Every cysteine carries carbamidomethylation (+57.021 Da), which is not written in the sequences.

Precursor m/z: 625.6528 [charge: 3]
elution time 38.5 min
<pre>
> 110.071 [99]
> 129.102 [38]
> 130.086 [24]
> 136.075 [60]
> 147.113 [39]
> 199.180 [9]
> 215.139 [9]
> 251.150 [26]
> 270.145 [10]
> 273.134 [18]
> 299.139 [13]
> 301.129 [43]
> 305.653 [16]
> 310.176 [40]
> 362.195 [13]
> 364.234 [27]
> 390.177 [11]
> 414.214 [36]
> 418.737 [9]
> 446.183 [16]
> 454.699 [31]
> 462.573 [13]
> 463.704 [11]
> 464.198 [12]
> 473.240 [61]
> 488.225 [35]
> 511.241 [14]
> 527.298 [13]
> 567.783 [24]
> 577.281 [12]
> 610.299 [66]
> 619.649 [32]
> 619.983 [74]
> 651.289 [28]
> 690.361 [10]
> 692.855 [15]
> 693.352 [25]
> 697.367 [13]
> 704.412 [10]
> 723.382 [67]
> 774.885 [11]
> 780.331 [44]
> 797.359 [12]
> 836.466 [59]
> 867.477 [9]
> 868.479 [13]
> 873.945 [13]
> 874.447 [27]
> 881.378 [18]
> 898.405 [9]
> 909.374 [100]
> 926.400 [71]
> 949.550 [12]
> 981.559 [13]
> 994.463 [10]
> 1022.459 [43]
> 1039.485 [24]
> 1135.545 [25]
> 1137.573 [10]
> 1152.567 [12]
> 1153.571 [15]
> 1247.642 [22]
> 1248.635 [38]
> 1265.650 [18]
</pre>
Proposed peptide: QGYRYEEILLHYYK
ID confidence: confident
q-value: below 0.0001; Measured neutral mass: 1873.937 Da
Fragment matches: {"147.113": "y1", "310.176": "y2", "473.240": "y3", "610.299": "y4", "305.653": "y4^2+", "723.382": "y5", "362.195": "y5^2+", "836.466": "y6", "418.737": "y6^2+", "949.550": "y7", "873.945": "y13^2+", "797.359": "b6", "926.400": "b7", "463.704": "b7^2+", "1039.485": "b8", "1152.567": "b9", "1265.650": "b10", "129.102": "y1-H2O", "130.086": "y1-NH3", "488.225": "b4-NH3", "651.289": "b5-NH3", "780.331": "b6-NH3", "390.177": "b6-H2O^2+", "909.374": "b7-NH3", "454.699": "b7-H2O^2+", "1022.459": "b8-NH3", "511.241": "b8-H2O^2+", "1135.545": "b9-NH3", "567.783": "b9-H2O^2+", "1247.642": "b10-H2O", "1248.635": "b10-NH3", "692.855": "b11-H2O^2+", "693.352": "b11-NH3^2+", "774.885": "b12-NH3^2+", "898.405": "a7", "619.649": "parent-H2O^3+", "619.983": "parent-NH3^3+", "251.150": "int(LH)", "273.134": "int(HY-CO)", "301.129": "int(HY)", "364.234": "int(LLH)", "414.214": "int(LHY)", "527.298": "int(LLHY)", "577.281": "int(LHYY)", "110.071": "immonium H", "136.075": "immonium Y", "874.447": "y13^2+ M+1", "1153.571": "b9 M+1"}

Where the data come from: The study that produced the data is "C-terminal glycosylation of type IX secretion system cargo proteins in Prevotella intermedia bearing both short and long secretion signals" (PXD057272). The analysed material came from Prevotella intermedia ATCC 25611 = DSM 20706. Conditions of this sample: strain: ATCC 25611; medium: brain-heart infusion and tryptic soy broth with hemin, vitamin K and cysteine; time: 24 h growth. Proteins were digested with trypsin. Measurements were performed with Orbitrap Fusion Lumos as the instrument.